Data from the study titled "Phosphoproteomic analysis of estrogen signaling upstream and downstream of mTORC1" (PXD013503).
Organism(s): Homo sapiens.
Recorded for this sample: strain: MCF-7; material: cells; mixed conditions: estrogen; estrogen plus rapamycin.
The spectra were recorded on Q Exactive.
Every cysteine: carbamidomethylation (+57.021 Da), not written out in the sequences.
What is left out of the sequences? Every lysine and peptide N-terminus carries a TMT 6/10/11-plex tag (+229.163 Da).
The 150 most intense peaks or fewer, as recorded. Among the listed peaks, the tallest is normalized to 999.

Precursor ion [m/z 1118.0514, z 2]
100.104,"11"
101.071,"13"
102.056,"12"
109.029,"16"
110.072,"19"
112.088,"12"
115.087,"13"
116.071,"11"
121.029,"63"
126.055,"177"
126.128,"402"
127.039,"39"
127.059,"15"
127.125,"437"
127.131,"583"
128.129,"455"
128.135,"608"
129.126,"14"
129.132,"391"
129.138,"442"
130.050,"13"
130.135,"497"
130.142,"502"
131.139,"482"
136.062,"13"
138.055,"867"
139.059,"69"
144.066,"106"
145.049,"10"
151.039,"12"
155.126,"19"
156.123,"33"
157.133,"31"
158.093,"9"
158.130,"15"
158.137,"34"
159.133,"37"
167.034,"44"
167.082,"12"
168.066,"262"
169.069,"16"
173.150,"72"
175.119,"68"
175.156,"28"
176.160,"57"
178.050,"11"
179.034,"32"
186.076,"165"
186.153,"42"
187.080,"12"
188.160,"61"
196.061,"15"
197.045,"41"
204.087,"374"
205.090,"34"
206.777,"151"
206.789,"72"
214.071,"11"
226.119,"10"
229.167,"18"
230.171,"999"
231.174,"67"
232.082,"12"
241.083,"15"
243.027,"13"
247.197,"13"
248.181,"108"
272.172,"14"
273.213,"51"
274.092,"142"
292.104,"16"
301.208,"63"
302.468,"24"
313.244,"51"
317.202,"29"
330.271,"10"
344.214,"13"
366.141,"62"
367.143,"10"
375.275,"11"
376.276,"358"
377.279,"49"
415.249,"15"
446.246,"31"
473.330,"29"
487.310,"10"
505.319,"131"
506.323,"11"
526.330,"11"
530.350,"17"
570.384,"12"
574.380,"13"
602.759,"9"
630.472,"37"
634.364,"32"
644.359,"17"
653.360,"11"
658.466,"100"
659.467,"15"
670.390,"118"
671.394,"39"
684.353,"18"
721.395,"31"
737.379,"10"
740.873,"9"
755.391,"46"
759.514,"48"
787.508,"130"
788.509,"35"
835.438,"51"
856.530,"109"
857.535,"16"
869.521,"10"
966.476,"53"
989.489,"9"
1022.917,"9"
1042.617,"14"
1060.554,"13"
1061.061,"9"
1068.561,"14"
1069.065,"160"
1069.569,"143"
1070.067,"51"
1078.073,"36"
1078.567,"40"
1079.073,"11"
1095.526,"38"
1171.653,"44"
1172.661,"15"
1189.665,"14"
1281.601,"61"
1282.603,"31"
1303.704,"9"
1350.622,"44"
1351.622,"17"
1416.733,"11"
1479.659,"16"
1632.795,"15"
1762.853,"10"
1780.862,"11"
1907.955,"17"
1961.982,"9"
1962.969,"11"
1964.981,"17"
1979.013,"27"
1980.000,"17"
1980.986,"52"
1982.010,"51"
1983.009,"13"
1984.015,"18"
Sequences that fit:
1) AKES[Phospho]WEMNSEEK [confident]
PTMs: phosphorylation on S4
Elemental formula: C85[13C]12H155N19[15N]3O33PS
Monoisotopic mass: 2234.0899 Da
Share of listed intensity explained: 63%
Cleavages seen: 11 of 11
Protein match: Peptidyl-prolyl cis-trans isomerase FKBP4 (FKBP4, Q02790)
Observed mass: 2234.088 Da
Residues whose order the peaks leave open: none
Marked peaks: 102.056 -> E immonium, 126.128 -> reporter ion, 127.125 -> reporter ion, 127.131 -> reporter ion, 128.129 -> reporter ion, 128.135 -> reporter ion, 129.126 -> reporter ion, 129.132 -> reporter ion, 129.138 -> reporter ion, 130.135 -> reporter ion, 130.142 -> reporter ion, 131.139 -> reporter ion, 230.171 -> intact tag, 231.174 -> intact tag M+1, 273.213 -> a1, 301.208 -> b1, 376.276 -> y1, 377.279 -> y1 M+1, 487.310 -> y2-18, 505.319 -> y2, 506.323 -> y2 M+1, 630.472 -> a2, 634.364 -> y3, 658.466 -> b2, 659.467 -> b2 M+1, 721.395 -> y4, 759.514 -> a3, 787.508 -> b3, 788.509 -> b3 M+1, 835.438 -> y5, 856.530 -> b4-98, 857.535 -> b4-98 M+1, 966.476 -> y6, 1042.617 -> b5-98, 1069.065 -> precursor-98(2+), 1069.569 -> precursor-98(2+) M+1, 1070.067 -> precursor-98(2+) M+2, 1095.526 -> y7, 1171.653 -> b6-98, 1172.661 -> b6-98 M+1, 1281.601 -> y8, 1282.603 -> y8 M+1, 1350.622 -> y9-98, 1351.622 -> y9-98 M+1, 1416.733 -> b8-98, 1479.659 -> y10-98